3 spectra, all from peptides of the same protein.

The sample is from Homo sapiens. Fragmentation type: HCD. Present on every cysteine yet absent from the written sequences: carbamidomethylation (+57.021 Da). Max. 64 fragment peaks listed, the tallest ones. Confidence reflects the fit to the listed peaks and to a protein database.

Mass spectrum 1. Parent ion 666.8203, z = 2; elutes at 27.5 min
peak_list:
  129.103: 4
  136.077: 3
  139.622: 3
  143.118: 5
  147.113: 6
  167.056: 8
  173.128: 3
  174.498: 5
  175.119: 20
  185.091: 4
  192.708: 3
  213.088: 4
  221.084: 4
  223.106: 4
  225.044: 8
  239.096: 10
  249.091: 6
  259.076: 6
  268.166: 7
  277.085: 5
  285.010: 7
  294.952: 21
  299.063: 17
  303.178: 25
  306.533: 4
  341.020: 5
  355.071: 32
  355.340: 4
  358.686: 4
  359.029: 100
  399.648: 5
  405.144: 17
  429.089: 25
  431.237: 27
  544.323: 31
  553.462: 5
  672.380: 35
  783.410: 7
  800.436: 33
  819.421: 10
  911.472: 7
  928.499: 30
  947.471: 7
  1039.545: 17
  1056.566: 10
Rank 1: M[Oxidation]EQQQQLQQR
Est. probability: 99%
Annotation:
175.119  y1
213.088  b2-CH4SO
249.091  a2
259.076  b2-H2O
277.085  b2
303.178  y2
405.144  b3
431.237  y3
544.323  y4
672.380  y5
783.410  y6-NH3
800.436  y6
911.472  y7-NH3
928.499  y7
1056.566  y8

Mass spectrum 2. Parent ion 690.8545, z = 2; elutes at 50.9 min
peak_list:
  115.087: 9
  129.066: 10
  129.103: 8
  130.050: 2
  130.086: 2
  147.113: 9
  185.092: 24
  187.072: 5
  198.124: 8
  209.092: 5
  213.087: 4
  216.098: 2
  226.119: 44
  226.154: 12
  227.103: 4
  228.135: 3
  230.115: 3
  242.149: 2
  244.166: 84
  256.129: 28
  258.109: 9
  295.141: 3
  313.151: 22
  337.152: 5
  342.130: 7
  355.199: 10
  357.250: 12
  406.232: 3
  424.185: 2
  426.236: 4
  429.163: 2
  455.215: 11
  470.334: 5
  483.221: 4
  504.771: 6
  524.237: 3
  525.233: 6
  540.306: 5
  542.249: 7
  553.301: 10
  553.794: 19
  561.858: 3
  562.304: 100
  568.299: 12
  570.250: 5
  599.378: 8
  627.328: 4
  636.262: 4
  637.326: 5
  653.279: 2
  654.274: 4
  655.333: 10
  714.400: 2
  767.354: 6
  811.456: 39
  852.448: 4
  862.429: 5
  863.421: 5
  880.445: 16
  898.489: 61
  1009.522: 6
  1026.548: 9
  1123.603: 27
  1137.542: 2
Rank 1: AGEPQSPDELLPK
Est. probability: 99%
Annotation:
129.066  b2
129.103  y1-H2O
130.086  y1-NH3
147.113  y1
185.092  internal SP
187.072  internal GE
198.124  internal PQ-CO
209.092  internal EP-H2O
213.087  internal PD
216.098  internal QS
226.119  internal PQ
226.154  y2-H2O
227.103  internal EP
230.115  a3
244.166  y2
258.109  b3
295.141  internal PQS-H2O
313.151  internal PQS
337.152  b4-H2O
342.130  internal PDE
357.250  y3
406.232  y7²⁺
429.163  internal SPDE
455.215  internal PDEL
470.334  y4
483.221  b5
504.771  y9-H2O²⁺
525.233  internal PQSPD
553.301  y10-H2O²⁺
553.794  y10-NH3²⁺
562.304  y10²⁺
568.299  internal PDELL
570.250  b6
599.378  y5
654.274  internal PQSPDE
655.333  y12²⁺
714.400  y6
811.456  y7
898.489  y8
1009.522  y9-NH3
1026.548  y9
1123.603  y10
1137.542  b11

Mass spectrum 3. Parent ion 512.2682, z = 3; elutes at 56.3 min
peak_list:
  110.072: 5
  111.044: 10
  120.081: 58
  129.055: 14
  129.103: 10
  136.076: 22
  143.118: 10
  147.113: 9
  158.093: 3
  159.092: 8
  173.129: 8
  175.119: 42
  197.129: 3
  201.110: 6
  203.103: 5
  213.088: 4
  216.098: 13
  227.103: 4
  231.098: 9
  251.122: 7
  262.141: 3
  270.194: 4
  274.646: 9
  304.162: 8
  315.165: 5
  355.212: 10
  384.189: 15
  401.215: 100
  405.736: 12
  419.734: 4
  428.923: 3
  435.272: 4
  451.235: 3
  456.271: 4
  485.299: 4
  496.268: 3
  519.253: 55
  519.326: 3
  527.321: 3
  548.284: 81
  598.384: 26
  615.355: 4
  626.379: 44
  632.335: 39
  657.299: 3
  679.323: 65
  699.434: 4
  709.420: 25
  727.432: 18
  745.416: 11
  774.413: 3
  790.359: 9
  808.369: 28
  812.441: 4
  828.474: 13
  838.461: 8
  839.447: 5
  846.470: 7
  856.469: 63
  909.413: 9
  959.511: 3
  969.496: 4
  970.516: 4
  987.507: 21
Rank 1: RLWGLTEMFPER
Est. probability: 99%
Annotation:
120.081  imm F
158.093  y1-NH3
159.092  imm W
175.119  y1
201.110  y3²⁺
203.103  internal TE-CO
213.088  internal TE-H2O
227.103  internal PE
231.098  internal TE
270.194  b2
274.646  y4²⁺
304.162  y2
355.212  b6-H2O²⁺
384.189  y3-NH3
401.215  y3
419.734  b7-H2O²⁺
456.271  b3
496.268  b4-NH3
548.284  y4
598.384  a5
626.379  b5
679.323  y5
699.434  a6
709.420  b6-H2O
727.432  b6
790.359  y6-H2O
808.369  y6
828.474  a7
838.461  b7-H2O
839.447  b7-NH3
856.469  b7
909.413  y7
959.511  a8
969.496  b8-H2O
987.507  b8

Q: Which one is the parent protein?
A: Mitochondrial import receptor subunit TOM22 homolog (TOMM22, Q9NS69).

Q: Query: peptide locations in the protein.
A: AGEPQSPDELLPK (10-22), RLWGLTEMFPER (47-58), MEQQQQLQQR (108-117).

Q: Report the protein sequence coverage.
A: 35 of its 142 residues (25%).